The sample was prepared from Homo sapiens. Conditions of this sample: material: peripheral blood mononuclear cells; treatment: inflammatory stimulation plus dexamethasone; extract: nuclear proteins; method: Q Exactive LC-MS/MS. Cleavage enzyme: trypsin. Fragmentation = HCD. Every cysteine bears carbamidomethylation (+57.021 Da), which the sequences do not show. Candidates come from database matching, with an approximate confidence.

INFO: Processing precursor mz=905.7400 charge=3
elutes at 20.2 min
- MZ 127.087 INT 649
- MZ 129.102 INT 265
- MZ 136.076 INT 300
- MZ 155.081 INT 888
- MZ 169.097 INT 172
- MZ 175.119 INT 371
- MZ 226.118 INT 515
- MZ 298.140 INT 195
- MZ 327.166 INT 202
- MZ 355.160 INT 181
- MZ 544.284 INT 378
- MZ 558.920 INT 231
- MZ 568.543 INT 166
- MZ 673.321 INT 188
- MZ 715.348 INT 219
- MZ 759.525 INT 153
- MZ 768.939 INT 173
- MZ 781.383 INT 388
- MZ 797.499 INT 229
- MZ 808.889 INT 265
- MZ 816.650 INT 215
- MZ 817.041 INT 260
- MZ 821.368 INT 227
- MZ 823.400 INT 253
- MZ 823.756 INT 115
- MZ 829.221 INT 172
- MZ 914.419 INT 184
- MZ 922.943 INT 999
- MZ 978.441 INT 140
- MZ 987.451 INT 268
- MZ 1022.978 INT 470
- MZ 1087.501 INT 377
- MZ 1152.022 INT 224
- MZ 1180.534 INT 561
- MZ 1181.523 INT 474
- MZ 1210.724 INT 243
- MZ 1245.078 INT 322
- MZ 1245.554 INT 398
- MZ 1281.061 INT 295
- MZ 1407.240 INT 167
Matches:
- GPAEGEEAEPADRSQESSTLEGGPSAR selected as M+1 (prob. 0.90)
PTMs: none | Chemical formula: C108H172N34O48 | Theoretical neutral mass: 2713.2063 Da | Bond coverage: 12 of 26 | Species: Homo sapiens | Measured neutral mass: 2714.198 Da (M+1 peak) | Order not shown by the fragments: G1-P2, P10-D12, R13-L20, G22-A26
Marked peaks: 127.09 a2, 155.08 b2, 169.10 int PA, 175.12 y1, 226.12 b3, 298.14 int PAE, 327.17 a4, 355.16 b4, 544.28 y6, 673.32 y7, 781.38 y15++, 914.42 y18-NH3++, 922.94 y18++, 987.45 y19++, 1022.98 y20++, 1087.50 y21++, 1152.02 y22++, 1180.53 y23++